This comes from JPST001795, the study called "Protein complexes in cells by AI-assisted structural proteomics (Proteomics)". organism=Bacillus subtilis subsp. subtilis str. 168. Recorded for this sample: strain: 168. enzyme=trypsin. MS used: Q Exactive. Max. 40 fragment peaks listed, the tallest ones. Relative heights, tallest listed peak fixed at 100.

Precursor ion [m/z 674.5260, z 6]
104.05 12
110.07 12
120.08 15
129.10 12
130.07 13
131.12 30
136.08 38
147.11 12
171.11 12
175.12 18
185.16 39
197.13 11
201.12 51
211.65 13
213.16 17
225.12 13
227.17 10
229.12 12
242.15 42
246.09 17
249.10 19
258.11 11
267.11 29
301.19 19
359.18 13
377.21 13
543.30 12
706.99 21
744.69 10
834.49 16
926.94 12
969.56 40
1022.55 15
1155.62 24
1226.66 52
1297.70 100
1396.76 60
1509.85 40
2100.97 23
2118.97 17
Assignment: EHPVVINSIASHHGDEEPTSIIAVLVAAADALSAARPGAR
Assignment confidence: 60%
Neutral mass: 4041.112 Da
Labelled peaks: y1 = 175.12; y10 = 969.56; y12 = 1155.62; y13 = 1226.66; y14 = 1297.70; y15 = 1396.76; y16 = 1509.85; b2 = 267.11; b2-H2O = 249.10; b20-H2O = 2118.97; int(AV) = 171.11; int(VI-CO) = 185.16; int(PV) = 197.13; int(SI) = 201.12; int(VI) = 213.16; int(II) = 227.17; int(VAA) = 242.15; int(AAD) = 258.11; immonium H = 110.07